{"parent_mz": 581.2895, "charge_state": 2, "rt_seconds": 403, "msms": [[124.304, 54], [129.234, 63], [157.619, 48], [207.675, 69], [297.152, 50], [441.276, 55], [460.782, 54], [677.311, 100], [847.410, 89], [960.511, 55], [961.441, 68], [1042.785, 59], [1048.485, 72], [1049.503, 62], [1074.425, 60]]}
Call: ISNGIDETGQK (0.90)
Modifications: none
Chemical formula: C47H80N14O20
Theoretical neutral mass: 1160.5673 Da
Error: -2.5 ppm
Bonds covered: 4 of 10
Species: Eubacterium maltosivorans
Precursor neutral mass: 1160.564 Da
Explained peaks: {"b3-H2O": 297.152, "y6": 677.311, "y8": 847.410, "y9": 961.441, "y10": 1048.485}

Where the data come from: The sample is from Eubacterium maltosivorans. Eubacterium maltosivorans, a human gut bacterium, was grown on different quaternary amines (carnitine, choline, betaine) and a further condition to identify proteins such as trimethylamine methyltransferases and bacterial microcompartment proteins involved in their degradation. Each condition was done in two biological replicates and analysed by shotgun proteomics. The sample: material: cells; medium: basal medium with 2.5 g/L peptone and 2.5 g/L yeast extract; time: late exponential phase. Digested with trypsin. Setup: Orbitrap Exploris 480, HCD.